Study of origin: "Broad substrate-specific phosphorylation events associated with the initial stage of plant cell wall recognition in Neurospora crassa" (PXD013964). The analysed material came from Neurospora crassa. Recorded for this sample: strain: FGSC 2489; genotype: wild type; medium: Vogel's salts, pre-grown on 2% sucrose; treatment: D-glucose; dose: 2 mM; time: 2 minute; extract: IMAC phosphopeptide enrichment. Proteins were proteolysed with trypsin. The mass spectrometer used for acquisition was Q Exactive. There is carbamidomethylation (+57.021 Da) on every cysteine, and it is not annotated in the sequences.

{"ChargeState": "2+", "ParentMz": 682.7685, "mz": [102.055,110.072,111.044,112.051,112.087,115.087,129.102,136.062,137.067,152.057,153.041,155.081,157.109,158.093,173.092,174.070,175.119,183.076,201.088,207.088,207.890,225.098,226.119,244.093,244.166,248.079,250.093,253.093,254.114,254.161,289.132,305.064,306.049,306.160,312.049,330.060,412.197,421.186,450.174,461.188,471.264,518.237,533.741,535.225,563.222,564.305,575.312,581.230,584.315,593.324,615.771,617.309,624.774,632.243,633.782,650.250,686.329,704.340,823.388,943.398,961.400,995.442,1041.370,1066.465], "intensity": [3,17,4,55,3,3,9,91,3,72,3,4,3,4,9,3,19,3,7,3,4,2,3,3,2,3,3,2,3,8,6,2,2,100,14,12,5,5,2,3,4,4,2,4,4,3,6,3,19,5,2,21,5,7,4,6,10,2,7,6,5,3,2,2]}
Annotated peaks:
175.119 y1 +R
306.160 y2 +M
421.186 y3 +D
617.309 y5 +PV
461.188 y7++ +HS[Phospho]
201.088 b2 +EA
581.230 b6
157.109 y1-H2O
158.093 y1-NH3
289.132 y2-NH3
686.329 y6-H3PO4
823.388 y7-H3PO4
412.197 y7-H3PO4++
995.442 y9-H3PO4
1066.465 y10-H3PO4
533.741 y10-H3PO4++
183.076 b2-H2O
254.114 b3-H2O
563.222 b6-H2O
650.250 b7-H3PO4
961.400 b10-H3PO4
1041.370 b10-H2O
102.055 a1
173.092 a2
633.782 precursor-H3PO4++
244.093 internal AGD
110.072 H immonium
112.087 R-NH3 immonium
Matches:
1) EAAGDHS[Phospho]PVDMR (confidence 0.99)
Modifications: phosphorylation on S7
Theoretical neutral mass: 1363.5228 Da
From protein: ADF-H domain-containing protein (NCU00432, U9W3H7)
Location: 459-470
Species: Neurospora crassa